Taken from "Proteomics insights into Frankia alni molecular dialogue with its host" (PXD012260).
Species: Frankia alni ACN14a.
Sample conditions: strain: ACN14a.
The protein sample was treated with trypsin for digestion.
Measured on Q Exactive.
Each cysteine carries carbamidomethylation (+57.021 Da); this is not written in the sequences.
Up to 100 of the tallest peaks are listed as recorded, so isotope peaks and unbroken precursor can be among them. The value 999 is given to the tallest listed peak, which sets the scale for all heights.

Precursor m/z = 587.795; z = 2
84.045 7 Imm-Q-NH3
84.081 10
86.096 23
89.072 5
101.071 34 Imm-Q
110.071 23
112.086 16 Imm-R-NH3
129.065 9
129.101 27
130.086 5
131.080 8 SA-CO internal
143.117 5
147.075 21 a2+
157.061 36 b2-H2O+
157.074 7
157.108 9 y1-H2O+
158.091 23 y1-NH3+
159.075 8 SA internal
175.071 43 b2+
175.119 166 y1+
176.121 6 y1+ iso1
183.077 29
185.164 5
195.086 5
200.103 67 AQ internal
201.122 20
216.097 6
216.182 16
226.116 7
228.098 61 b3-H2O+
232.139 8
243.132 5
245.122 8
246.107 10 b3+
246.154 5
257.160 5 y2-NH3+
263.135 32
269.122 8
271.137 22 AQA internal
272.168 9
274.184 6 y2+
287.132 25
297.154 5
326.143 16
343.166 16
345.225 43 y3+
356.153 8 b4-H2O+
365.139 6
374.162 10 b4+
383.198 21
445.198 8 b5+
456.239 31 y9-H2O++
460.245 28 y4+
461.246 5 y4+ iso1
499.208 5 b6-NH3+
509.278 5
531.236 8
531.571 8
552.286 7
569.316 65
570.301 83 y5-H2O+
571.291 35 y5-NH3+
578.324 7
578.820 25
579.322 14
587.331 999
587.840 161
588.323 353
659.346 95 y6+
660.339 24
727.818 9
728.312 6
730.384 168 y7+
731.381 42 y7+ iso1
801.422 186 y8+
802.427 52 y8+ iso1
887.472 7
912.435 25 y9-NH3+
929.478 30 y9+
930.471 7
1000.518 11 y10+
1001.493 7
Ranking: {"SSAQAAAQDAVR": "99%"}
PTMs: none
Chemical formula: C46H79N17O19
Cleavages seen: 9 of 11
From protein: Uncharacterized protein (FRAAL5572, Q0REA5)
Observed mass: 1173.575 Da
Stretches of unproven order: A7-Q8